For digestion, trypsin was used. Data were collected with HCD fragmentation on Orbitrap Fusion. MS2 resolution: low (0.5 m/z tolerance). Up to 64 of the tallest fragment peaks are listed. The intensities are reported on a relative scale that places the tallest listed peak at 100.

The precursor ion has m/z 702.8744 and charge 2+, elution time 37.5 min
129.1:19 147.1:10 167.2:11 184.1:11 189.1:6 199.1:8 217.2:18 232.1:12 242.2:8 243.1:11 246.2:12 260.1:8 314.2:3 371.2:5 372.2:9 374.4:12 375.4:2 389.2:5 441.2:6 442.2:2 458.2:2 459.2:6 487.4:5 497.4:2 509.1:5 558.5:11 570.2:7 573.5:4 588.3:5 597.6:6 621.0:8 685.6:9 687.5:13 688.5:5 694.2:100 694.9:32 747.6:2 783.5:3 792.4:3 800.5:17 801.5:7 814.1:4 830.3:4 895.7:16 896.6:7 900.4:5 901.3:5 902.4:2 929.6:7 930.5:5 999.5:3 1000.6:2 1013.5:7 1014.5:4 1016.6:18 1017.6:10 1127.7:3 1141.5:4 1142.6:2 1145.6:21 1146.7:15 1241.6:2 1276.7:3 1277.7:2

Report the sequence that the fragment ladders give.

Neutral precursor mass: 1403.734 Da, from m/z 702.8744 at charge 2+.

y series | from C-terminus | start H2O + H+ (19.018):
y1 147.1: +128.1 = K/Q
y2 246.2: +99.1 = V
y3 374.4: +128.2 = K/Q
y4 487.4: +113.0 = L/I
y5 558.5: +71.1 = A
y6 687.5: +129.0 = E
y7 800.5: +113.0 = L/I
y8 929.6: +129.1 = E
y9 1016.6: +87.0 = S
y10 1145.6: +129.0 = E
y11 1276.7: +131.1 = M
What remains between the final y ion and the whole peptide (MH+)? 128.0 = K/Q

From the N-terminus, the b series, with one proton (1.007) as its origin:
b2 260.1: +259.1 = a mass that would fit C + R, or K/Q + M
b3 389.2: +129.1 = E

The match is the peptide QMESELEALKVK. Its calculated mass is 1403.733 Da. The ladders do not distinguish L from I or K from Q.

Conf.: almost certain
Interpreted peaks: 147.1 y1; 246.2 y2; 374.4 y3; 487.4 y4; 558.5 y5; 687.5 y6; 800.5 y7; 929.6 y8; 1016.6 y9; 1145.6 y10; 573.5 y10++; 1276.7 y11; 260.1 b2; 389.2 b3; 129.1 y1-H2O; 783.5 y7-NH3; 999.5 y9-NH3; 1127.7 y10-H2O; 242.2 b2-H2O; 243.1 b2-NH3; 371.2 b3-H2O; 372.2 b3-NH3; 458.2 b4-H2O; 459.2 b4-NH3; 588.3 b5-NH3; 830.3 b7-NH3; 900.4 b8-H2O; 1013.5 b9-H2O; 1141.5 b10-H2O; 1241.6 b11-NH3; 232.1 a2; 694.2 precursor-H2O++; 375.4 y3 iso1; 688.5 y6 iso1; 801.5 y7 iso1; 930.5 y8 iso1; 1000.6 y9-NH3 iso1; 1017.6 y9 iso1; 1146.7 y10 iso1; 1277.7 y11 iso1